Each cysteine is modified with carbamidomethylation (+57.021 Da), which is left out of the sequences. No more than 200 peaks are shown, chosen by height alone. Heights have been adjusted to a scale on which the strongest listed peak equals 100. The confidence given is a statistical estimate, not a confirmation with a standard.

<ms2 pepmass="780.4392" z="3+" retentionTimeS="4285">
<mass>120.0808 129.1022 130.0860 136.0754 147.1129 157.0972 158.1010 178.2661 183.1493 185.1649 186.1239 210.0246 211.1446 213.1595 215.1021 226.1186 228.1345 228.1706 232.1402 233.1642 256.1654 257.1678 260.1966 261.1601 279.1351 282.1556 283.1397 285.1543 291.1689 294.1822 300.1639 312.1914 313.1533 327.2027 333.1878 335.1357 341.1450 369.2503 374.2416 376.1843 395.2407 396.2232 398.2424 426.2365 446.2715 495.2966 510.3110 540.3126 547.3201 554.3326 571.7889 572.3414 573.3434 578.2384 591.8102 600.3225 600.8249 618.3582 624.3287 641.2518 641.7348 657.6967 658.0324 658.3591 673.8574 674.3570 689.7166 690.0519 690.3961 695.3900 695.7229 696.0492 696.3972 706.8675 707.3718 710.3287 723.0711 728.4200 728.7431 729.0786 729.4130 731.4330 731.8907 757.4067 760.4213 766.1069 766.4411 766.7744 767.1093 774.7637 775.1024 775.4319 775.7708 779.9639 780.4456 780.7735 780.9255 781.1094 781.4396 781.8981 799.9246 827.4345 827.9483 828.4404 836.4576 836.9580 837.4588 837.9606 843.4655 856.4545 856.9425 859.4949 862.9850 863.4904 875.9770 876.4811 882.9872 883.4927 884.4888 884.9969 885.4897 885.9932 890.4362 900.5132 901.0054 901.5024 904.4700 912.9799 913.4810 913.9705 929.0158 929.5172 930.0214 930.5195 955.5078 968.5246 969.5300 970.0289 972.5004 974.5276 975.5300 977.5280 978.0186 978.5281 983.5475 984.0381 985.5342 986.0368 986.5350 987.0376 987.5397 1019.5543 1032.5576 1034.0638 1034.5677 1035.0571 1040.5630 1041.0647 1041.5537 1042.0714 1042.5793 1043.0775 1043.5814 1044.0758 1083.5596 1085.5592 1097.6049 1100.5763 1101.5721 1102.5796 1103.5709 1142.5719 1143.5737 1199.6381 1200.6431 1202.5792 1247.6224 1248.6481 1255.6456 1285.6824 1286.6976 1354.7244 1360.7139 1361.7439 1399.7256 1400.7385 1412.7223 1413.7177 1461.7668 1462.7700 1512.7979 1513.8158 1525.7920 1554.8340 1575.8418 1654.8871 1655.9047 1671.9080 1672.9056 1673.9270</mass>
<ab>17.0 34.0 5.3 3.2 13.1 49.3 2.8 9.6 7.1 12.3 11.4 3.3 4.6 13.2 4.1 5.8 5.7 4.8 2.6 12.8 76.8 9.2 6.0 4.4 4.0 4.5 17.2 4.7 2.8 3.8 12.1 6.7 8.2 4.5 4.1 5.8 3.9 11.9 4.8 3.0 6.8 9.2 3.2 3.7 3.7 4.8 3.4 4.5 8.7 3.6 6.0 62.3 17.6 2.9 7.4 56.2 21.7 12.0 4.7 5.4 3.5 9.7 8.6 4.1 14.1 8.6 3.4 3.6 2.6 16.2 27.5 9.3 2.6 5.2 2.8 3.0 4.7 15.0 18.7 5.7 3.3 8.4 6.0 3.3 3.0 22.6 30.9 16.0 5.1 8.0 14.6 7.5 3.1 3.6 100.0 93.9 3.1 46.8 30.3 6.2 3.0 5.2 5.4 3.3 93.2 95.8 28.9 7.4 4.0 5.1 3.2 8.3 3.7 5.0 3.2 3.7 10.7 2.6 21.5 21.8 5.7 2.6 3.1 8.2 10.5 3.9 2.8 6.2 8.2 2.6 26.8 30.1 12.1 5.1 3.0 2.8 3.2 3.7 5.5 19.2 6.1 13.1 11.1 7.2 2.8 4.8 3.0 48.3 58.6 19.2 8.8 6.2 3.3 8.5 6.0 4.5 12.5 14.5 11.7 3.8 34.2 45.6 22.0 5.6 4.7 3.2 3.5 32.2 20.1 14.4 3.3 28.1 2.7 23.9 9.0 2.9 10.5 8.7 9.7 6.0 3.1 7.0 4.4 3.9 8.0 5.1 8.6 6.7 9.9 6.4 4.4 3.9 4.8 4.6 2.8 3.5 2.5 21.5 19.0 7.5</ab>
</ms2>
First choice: (carb)-LVINGKPITIFQERDPTNIK (90%)
Modified residues: carbamylation on the N-terminus | Elemental formula: C105H175N29O31 | Precursor mass error: -2.2 ppm | Cleavages seen: 16 of 19 | Neutral mass: 2338.296 Da
Explained peaks: 147.1129 y1, 260.1966 y2, 374.2416 y3, 572.3414 y5, 843.4655 y7, 972.5004 y8, 1100.5763 y9, 624.3287 y10++, 1360.7139 y11, 1461.7668 y12, 1671.9080 y14, 836.4576 y14++, 900.5132 y15++, 929.0158 y16++, 986.0368 y17++, 657.6967 y17+++, 1042.5793 y18++, 695.3900 y18+++, 157.0972 b1, 256.1654 b2, 369.2503 b3, 540.3126 b5, 884.4888 b15++, 983.5475 b17++, 1040.5630 b18++, 130.0860 y1-NH3, 554.3326 y5-H2O, 1654.8871 y14-NH3, 827.9483 y14-NH3++, 977.5280 y17-NH3++, 1034.0638 y18-NH3++, 875.9770 b15-NH3++, 974.5276 b17-H2O++, 129.1022 a1, 228.1706 a2, 774.7637 parent-NH3+++, 780.4456 parent+++, 183.1493 int(PI-CO), 185.1649 int(VI-CO), 186.1239 int(GK), 211.1446 int(PI), 213.1595 int(VI), 228.1345 int(IN), 233.1642 int(IF-CO), 261.1601 int(IF), 285.1543 int(ING), 294.1822 int(PIT-H2O), 312.1914 int(PIT), 313.1533 int(PTN), 327.2027 int(VIN), 426.2365 int(PTNI), 120.0808 imm F, 158.1010 b1 isotope, 257.1678 b2 isotope, 573.3434 y5 isotope, 658.0324 y17+++ isotope, 695.7229 y18+++ isotope, 775.1024 parent-NH3+++ isotope, 775.4319 parent-NH3+++ 2nd isotope, 775.7708 parent-NH3+++ 3rd isotope, 780.7735 parent+++ isotope, 781.1094 parent+++ 2nd isotope, 781.4396 parent+++ 3rd isotope, 836.9580 y14++ isotope, 837.4588 y14++ 2nd isotope, 837.9606 y14++ 3rd isotope, 876.4811 b15-NH3++ isotope, 884.9969 b15++ isotope, 929.5172 y16++ isotope, 930.0214 y16++ 2nd isotope, 930.5195 y16++ 3rd isotope, 986.5350 y17++ isotope, 987.0376 y17++ 2nd isotope, 987.5397 y17++ 3rd isotope, 1034.5677 y18-NH3++ isotope, 1041.0647 b18++ isotope, 1043.0775 y18++ isotope, 1043.5814 y18++ 2nd isotope, 1044.0758 y18++ 3rd isotope, 1101.5721 y9 isotope, 1102.5796 y9 2nd isotope, 1462.7700 y12 isotope, 1655.9047 y14-NH3 isotope, 1672.9056 y14 isotope

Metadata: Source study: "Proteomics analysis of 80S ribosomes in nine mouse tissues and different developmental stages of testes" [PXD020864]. Material from Mus musculus was analysed. Sample details: material: kidney; time: adult; extract: 80S ribosome (monosome) proteins. Proteolytic enzyme: trypsin. Instrument: Orbitrap Fusion Lumos (fragmentation by HCD).